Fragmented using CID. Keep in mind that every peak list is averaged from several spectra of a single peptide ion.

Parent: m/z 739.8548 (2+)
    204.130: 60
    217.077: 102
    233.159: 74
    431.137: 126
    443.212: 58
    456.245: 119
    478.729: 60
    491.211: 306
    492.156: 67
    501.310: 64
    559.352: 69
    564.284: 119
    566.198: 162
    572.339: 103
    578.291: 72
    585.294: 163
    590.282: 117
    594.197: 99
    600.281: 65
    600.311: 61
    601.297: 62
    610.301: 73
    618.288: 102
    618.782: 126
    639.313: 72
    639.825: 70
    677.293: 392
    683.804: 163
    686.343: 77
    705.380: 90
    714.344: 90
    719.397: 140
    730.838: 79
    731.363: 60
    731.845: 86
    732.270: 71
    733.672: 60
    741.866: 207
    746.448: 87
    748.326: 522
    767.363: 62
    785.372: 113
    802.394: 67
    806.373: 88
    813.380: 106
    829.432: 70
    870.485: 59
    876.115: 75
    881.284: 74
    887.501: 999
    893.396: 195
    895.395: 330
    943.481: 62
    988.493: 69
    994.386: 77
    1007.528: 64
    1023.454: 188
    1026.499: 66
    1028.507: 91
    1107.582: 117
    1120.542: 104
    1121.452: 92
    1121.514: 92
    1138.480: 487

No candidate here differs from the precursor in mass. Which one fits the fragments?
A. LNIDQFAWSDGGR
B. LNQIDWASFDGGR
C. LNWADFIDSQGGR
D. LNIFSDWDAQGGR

A. b and y ions that find a matching peak: 10 for A, 1 for B, 1 for C and 1 for D.

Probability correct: 0.99
Interpreted peaks: b4 456.245 | y5 491.211 | y6 677.293 | b6-NH3 714.344 | p-H2O²⁺ 730.838 | b6 731.363 | y7 748.326 | b7-NH3 785.372 | b7 802.394 | y8 895.395 | b8 988.493 | y9 1023.454 | y10-NH3 1121.452 | y10 1138.480